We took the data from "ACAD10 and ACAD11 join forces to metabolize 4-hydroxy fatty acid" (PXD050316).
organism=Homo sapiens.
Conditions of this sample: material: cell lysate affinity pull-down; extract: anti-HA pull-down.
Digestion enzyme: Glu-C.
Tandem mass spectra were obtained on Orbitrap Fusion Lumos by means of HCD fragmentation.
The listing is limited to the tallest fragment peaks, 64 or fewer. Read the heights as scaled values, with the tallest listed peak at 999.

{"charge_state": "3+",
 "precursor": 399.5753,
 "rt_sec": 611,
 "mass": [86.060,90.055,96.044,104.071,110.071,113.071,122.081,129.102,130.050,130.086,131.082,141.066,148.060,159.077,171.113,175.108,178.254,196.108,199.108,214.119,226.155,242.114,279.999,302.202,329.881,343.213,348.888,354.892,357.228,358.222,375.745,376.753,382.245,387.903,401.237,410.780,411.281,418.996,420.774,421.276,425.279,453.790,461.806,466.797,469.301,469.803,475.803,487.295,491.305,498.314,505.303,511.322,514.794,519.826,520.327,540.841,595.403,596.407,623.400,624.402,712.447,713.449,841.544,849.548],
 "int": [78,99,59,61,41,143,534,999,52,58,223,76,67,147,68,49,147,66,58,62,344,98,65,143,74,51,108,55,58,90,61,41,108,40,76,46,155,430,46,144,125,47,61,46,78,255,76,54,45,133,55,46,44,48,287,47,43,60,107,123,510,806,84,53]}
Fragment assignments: y_1 (90.055); y_5 (487.295); y_7 (712.447); y_8++ (420.774); y_9++ (469.301); y_10++ (519.826); b_2 (159.077); y_2-H2O (171.113); b_2-H2O (141.066); b_3-H2O (242.114); a_2 (131.082)
Putative peptide: GTTPKPKRAAVA
How sure: 99%
Alternative assignments: none
Modified residues: none | Chemical formula: C52H93N17O15 | Calculated monoisotopic mass: 1195.7037 Da | Precursor mass error: +0.3 ppm | Bond coverage: 6 of 11 | Protein: Large ribosomal subunit protein eL37 (RPL37, P61927) | Position in protein: 81-92 | Precursor neutral mass: 1195.704 Da | Termini: one end was not made by the enzyme | Residues whose order the peaks leave open: G1-T2, P6-K7, R8-V11